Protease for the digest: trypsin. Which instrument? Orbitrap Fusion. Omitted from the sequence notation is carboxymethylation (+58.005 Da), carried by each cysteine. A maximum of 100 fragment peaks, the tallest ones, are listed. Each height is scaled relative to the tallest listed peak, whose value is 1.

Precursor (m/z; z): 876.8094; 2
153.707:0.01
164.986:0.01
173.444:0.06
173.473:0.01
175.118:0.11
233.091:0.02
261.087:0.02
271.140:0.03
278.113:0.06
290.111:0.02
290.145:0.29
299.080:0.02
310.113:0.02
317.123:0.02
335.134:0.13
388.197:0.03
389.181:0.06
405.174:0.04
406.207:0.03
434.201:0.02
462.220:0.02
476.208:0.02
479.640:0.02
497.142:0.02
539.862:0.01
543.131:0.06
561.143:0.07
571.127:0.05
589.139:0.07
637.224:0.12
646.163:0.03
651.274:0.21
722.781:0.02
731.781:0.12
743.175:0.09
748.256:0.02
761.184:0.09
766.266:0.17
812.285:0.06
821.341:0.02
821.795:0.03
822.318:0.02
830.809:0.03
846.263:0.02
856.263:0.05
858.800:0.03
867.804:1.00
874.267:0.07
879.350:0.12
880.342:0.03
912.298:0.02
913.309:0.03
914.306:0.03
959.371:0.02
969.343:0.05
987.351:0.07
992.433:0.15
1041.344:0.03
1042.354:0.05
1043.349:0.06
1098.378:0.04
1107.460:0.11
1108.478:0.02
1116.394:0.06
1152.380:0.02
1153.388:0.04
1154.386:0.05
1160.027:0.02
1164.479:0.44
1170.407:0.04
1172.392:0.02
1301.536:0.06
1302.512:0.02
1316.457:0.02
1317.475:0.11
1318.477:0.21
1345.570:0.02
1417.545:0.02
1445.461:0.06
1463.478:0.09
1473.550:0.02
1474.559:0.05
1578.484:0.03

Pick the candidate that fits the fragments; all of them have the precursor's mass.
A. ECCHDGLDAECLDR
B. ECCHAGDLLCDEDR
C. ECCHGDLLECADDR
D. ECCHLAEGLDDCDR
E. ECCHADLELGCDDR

The answer is ECCHGDLLECADDR, option C.

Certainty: near certain
Interpreted peaks: {"175.118": "y1+", "290.145": "y2+", "405.174": "y3+", "476.208": "y4+", "637.224": "y5+", "766.266": "y6+", "879.350": "y7+", "992.433": "y8+", "1107.460": "y9+", "1164.479": "y10+", "1301.536": "y11+", "651.274": "y11++", "731.781": "y12++", "812.285": "y13++", "589.139": "b4+", "646.163": "b5+", "761.184": "b6+", "874.267": "b7+", "987.351": "b8+", "1116.394": "b9+", "1463.478": "b12+", "1578.484": "b13+", "748.256": "y6-H2O+", "722.781": "y12-H2O++", "571.127": "b4-H2O+", "743.175": "b6-H2O+", "856.263": "b7-H2O+", "969.343": "b8-H2O+", "1098.378": "b9-H2O+", "1445.461": "b12-H2O+", "561.143": "a4+", "867.804": "precursor-H2O++", "299.080": "int. CH", "310.113": "int. HGD"}
Probably co-isolated: YNGVFQECCQAEDK, charge 2, m/z 875.34; its peaks: b2+ 278.113, b3+ 335.134, b4+ 434.201, y4+ 462.220, y8+ 1041.344